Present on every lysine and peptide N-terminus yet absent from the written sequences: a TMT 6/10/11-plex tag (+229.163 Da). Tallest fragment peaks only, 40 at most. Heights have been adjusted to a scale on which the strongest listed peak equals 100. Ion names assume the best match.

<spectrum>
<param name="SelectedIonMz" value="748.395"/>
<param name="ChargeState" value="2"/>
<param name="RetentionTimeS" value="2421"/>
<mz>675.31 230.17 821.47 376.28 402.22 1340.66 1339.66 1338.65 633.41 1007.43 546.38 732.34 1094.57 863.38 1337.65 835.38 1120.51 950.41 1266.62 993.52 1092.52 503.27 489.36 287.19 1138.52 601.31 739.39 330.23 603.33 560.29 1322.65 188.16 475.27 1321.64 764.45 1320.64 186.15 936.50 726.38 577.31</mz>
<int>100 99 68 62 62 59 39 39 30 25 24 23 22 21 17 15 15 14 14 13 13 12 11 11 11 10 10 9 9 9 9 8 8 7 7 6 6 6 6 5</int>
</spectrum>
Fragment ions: y1 +K at 376.28, y2 +L at 489.36, y3 +G at 546.38, y4 +S at 633.41, y5 +M at 764.45, y6 +G at 821.47, y7 +D at 936.50, y8 +G at 993.52, y9 +T at 1094.57, b1 +G at 287.19, b2 +D at 402.22, b3 +T at 503.27, b4 +G at 560.29, b5 +D at 675.31, b6 +G at 732.34, b7 +M at 863.38, b8 +S at 950.41, b9 +G at 1007.43, b10 +L at 1120.51, a3 at 475.27, a7 at 835.38, a10 at 1092.52, prec-H2O++ at 739.39, cleaved tag at 230.17
Best match: GDTGDGMSGLK (confidence 0.99)
Formula: C56[13C]8H108N14[15N]2O22S
Theoretical neutral mass: 1494.7754 Da
Intensity explained: 73%
Bond coverage: 10 of 10
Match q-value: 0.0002
Source protein: Uncharacterized protein, isoform B (Dmel\CG2121, B7YZU1)

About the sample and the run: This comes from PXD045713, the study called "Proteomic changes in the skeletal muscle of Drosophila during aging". organism=Drosophila melanogaster. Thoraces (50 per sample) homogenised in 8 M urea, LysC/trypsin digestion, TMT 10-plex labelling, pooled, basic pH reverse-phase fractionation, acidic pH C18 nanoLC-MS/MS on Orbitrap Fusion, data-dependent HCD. Digestion enzyme: trypsin. Instrument and fragmentation method: Orbitrap Fusion, HCD.